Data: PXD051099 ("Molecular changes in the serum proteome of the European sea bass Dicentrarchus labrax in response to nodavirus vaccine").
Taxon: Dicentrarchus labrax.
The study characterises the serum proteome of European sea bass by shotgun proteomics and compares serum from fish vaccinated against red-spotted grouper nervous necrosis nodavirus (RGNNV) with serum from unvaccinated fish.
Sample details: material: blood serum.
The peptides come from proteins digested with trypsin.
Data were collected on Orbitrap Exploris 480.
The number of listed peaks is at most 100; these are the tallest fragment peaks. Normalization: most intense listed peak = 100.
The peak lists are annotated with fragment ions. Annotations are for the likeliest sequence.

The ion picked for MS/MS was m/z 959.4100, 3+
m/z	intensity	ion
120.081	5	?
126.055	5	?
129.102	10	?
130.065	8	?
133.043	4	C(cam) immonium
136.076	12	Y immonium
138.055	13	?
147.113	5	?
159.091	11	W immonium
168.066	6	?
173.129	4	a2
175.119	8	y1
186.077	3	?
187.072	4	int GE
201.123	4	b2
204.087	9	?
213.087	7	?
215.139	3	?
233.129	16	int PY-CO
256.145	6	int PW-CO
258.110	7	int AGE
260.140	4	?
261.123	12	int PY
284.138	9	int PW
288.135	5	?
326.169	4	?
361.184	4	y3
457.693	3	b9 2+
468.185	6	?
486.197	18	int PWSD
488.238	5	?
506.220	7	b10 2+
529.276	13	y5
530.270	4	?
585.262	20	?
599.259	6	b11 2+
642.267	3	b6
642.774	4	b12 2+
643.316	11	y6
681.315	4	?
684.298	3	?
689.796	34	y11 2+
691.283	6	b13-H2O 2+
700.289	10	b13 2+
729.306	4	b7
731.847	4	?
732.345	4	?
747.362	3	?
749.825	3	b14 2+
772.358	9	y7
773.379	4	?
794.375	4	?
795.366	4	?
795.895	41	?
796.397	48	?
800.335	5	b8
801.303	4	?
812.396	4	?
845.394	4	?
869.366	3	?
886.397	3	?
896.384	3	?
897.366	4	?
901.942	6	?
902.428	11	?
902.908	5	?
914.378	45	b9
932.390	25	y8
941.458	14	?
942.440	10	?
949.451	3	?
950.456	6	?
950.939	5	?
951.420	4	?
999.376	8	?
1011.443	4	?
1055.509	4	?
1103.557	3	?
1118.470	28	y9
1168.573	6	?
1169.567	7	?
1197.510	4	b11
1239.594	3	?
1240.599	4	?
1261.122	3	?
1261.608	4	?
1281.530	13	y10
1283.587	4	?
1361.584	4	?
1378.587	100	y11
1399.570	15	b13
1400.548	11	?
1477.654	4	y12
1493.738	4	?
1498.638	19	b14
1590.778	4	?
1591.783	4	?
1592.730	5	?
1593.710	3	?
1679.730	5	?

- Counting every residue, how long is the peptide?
  25 residues long.

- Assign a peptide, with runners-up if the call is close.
  LSC[Carbamidomethyl]SGHSANPWSDVPYWC[Carbamidomethyl]ENPAGER - confident

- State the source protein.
  Ig-like domain-containing protein (A0A8C4DTG4), residues 247 to 271.

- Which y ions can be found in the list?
  y1, y3, y5, y6, y7, y8, y9, y10, y11 and y12.

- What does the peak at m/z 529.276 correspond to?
  The signal at m/z 529.276 is annotated y5: the last 5 residues (PAGER), charge 1+.

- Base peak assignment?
  The ion y11 accounts for m/z 1378.587: the last 11 residues (PYWCENPAGER), charge 1+.